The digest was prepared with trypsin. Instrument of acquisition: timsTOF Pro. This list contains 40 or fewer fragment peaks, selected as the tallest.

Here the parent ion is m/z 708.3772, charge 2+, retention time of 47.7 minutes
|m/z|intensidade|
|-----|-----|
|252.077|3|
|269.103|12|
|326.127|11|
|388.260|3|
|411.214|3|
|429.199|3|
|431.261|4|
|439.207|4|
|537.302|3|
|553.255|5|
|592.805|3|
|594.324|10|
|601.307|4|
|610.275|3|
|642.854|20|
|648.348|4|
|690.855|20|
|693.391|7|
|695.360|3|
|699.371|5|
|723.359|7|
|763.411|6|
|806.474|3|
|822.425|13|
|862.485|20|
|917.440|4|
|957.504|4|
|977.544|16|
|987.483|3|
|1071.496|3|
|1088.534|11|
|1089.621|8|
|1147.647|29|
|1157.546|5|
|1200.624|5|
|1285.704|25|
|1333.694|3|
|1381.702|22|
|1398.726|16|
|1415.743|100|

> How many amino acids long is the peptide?
13 residues.

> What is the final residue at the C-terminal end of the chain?
Lysine, symbol K.

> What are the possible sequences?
{"MHGINGLVYGNLK": "very high"}

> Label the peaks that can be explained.
ion	m/z
y4	431.261
y5	594.324
y6	693.391
y7	806.474
y9	977.544
y11	1147.647
y12^2	642.854
b2	269.103
b3	326.127
b4	439.207
b5	553.255
b6	610.275
b7	723.359
b8	822.425
y10-NH3^2	537.302
a4	411.214
a7	695.360
p-H2O^2	699.371
p	1415.743

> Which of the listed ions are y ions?
y4, y5, y6, y7, y9, y11 and y12.

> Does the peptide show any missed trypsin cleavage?
There are none.

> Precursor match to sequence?
The calculated m/z equals 708.3768; accordingly, the error equals +0.5 ppm.